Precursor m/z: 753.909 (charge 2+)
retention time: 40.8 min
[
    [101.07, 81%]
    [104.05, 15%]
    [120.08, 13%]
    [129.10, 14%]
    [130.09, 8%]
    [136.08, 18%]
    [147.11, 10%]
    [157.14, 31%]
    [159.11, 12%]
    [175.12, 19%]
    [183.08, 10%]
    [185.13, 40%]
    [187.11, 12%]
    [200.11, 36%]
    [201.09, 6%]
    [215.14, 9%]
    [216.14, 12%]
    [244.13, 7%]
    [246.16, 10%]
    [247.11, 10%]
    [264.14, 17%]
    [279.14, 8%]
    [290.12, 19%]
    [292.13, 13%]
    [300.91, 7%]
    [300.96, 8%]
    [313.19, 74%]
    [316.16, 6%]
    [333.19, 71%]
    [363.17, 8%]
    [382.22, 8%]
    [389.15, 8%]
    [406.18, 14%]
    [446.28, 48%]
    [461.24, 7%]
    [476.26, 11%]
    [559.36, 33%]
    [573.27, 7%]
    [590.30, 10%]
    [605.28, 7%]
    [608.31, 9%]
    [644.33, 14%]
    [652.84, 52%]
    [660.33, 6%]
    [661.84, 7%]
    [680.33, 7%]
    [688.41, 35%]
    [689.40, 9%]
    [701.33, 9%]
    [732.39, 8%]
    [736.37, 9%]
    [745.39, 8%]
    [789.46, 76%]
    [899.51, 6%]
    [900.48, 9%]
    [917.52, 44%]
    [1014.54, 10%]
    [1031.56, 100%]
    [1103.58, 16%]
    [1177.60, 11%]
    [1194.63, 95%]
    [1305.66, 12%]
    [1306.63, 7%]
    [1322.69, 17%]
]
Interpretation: IAQYNQTEIISAR, 0.99
Chemical formula: C65H107N19O22
Monoisotopic mass: 1505.7838 Da
Bond coverage: 11 of 12
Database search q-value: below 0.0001
Order taken from the database: I1-A2
Peak annotations: 101.07 (Q immonium); 136.08 (Y immonium); 157.14 (a2); 175.12 (y1); 185.13 (b2); 200.11 (internal AQ); 246.16 (y2); 264.14 (internal QY-28); 292.13 (internal QY); 313.19 (b3); 333.19 (y3); 363.17 (internal AQY); 406.18 (internal QYN); 446.28 (y4); 476.26 (b4); 559.36 (y5); 573.27 (b5-17); 590.30 (b5); 652.84 (y11-18(2+)); 661.84 (y11(2+)); 688.41 (y6); 701.33 (b6-17); 745.39 (parent-17(2+)); 789.46 (y7); 899.51 (y8-18); 900.48 (y8-17); 917.52 (y8); 1014.54 (y9-17); 1031.56 (y9); 1177.60 (y10-17); 1194.63 (y10); 1305.66 (y11-17); 1322.69 (y11)

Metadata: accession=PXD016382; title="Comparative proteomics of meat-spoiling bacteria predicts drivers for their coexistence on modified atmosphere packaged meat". Sample details: material: bacterial cells; medium: meat simulation medium; time: exponential growth phase. The digest was prepared with trypsin. Tandem mass spectra were obtained on Q Exactive HF-X by means of HCD fragmentation.